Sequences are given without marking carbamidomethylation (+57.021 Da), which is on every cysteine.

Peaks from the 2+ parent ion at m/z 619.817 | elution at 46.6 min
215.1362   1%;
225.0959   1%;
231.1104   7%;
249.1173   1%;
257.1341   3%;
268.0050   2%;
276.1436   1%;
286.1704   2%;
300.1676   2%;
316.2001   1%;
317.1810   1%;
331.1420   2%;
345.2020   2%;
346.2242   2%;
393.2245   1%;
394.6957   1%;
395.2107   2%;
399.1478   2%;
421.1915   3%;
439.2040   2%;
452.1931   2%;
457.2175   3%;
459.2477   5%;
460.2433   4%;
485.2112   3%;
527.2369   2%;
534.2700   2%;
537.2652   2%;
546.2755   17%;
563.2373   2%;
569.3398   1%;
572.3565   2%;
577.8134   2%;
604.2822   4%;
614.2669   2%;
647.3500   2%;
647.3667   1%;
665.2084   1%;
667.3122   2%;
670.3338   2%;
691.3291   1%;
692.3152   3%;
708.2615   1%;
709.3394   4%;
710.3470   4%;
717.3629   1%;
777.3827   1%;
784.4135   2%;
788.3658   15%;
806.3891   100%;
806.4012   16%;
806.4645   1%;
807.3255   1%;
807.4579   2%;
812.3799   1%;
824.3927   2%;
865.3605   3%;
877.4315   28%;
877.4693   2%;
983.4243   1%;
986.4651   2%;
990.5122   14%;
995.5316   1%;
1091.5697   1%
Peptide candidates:
- FTIAPYSHFR (confidence 99%)
PTMs: none
Molecular formula: C60H83N15O14
Intensity explained: 60%
Bonds covered: 7 of 9
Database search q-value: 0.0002
Observed mass: 1237.619 Da
Order taken from the database: H8-R10
Marked peaks:
m/z 459.2477: y3
m/z 546.2755: y4
m/z 709.3394: y5
m/z 806.3891: y6
m/z 877.4315: y7
m/z 990.5122: y8
m/z 1091.5697: y9
m/z 691.3291: y5-18
m/z 692.3152: y5-17
m/z 394.6957: y6-18^2
m/z 231.1104: b2-18
m/z 215.1362: int. TI
m/z 225.0959: int. SH
m/z 485.2112: int. PYSH

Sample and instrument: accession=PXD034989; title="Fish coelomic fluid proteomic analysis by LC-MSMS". The digest was prepared with trypsin. Acquisition was done on timsTOF Pro.